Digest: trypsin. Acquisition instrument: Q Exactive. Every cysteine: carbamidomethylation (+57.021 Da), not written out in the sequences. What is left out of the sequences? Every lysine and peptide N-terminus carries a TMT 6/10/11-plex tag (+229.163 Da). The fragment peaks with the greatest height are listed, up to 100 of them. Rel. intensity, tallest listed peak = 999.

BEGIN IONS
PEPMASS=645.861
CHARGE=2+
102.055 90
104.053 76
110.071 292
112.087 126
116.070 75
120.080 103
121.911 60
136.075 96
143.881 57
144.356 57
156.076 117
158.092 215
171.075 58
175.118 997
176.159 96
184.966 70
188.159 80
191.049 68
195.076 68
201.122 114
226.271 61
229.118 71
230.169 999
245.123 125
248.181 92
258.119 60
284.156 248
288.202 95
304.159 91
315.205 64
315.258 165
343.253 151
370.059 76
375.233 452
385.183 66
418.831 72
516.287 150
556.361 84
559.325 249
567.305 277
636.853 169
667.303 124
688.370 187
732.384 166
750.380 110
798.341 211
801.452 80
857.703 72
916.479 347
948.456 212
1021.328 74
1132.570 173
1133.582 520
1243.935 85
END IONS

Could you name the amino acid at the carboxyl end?
Arginine (R).

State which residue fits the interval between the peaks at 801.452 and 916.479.
The residue matching the gap of 115.027 is aspartate (D), residue mass 115.027.

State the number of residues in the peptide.
9 residues in total.

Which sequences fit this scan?
1. ITDEIDLSR (prob. 98%)

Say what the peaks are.
102.055 is E immonium; 112.087 is R-NH3 immonium; 158.092 is y(1)-NH3; 175.118 is y(1); 230.169 is cleaved tag; 245.123 is y(2)-NH3; 315.258 is a(1); 343.253 is b(1); 375.233 is y(3); 559.325 is b(3); 636.853 is precursor-H2O^2+; 688.370 is b(4); 732.384 is y(6); 801.452 is b(5); 916.479 is b(6); 948.456 is y(8)